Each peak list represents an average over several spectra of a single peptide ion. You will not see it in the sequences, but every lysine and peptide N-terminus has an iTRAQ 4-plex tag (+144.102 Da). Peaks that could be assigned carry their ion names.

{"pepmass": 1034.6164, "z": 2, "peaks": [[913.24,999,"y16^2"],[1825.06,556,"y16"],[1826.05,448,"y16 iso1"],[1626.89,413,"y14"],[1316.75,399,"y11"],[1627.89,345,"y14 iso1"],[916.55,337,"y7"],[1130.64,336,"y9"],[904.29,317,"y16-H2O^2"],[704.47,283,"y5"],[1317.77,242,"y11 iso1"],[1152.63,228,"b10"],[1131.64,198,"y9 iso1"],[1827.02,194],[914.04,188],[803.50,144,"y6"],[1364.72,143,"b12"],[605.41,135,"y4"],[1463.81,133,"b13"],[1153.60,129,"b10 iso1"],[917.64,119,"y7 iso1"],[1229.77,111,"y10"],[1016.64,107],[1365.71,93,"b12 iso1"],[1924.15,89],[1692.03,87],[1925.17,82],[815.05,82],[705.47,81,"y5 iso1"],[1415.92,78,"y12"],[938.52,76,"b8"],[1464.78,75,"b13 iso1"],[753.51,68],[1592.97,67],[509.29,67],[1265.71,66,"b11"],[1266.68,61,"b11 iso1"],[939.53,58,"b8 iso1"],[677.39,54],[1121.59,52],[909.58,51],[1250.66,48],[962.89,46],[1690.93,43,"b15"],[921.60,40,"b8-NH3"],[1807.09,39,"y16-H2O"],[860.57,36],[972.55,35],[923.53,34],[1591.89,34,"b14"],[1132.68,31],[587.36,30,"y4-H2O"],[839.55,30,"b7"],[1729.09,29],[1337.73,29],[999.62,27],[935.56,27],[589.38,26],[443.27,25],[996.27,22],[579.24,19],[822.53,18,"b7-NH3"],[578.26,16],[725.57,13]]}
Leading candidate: VPTPNVSVVDLVVQVSK [99%]
Mods: only the fixed ones
Elemental formula: C88[13C]6H162N22[15N]2O27

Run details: The sample under study is from Arabidopsis thaliana. The fragmentation method was CID. The fragment scans are low resolution (about ±0.5 m/z).